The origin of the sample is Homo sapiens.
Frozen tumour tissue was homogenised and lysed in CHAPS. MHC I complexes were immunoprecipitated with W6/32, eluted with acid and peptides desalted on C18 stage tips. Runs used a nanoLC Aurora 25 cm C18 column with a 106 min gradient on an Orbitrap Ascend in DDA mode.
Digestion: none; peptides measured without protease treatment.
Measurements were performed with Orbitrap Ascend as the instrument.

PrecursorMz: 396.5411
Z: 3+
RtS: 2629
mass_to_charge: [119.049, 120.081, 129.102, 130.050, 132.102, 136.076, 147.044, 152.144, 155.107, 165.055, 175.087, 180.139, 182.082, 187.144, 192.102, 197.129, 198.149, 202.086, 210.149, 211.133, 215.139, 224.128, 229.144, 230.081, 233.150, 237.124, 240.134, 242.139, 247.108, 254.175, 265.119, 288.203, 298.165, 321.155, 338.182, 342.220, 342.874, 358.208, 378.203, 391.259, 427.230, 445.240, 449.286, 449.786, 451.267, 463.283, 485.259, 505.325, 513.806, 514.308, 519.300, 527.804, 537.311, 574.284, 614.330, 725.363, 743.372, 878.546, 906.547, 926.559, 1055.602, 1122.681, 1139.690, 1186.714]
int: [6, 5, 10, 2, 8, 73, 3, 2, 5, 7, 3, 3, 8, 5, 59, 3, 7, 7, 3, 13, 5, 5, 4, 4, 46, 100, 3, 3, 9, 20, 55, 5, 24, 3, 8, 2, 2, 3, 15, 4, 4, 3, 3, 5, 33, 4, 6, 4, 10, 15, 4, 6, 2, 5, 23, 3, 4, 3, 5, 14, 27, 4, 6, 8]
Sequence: KQTSEYLRY
Match confidence: very strong, 99%
PTMs: none | Mass error: +2.7 ppm | Explained intensity: 24% | Backbone bonds with an ion: 6 of 8 | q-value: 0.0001 | From protein: Thioredoxin-interacting protein (TXNIP, Q9H3M7) | Protein positions: 64-72 | Species: Homo sapiens
Ion assignments: 120.08 (b2-H2O++); 136.08 (imm. Y); 182.08 (y1); 240.13 (b2-NH3); 321.16 (y2-NH3); 338.18 (y2); 358.21 (b3); 427.23 (b4-H2O); 445.24 (b4); 451.27 (y3); 574.28 (b5); 614.33 (y4); 725.36 (y5-H2O); 743.37 (y5)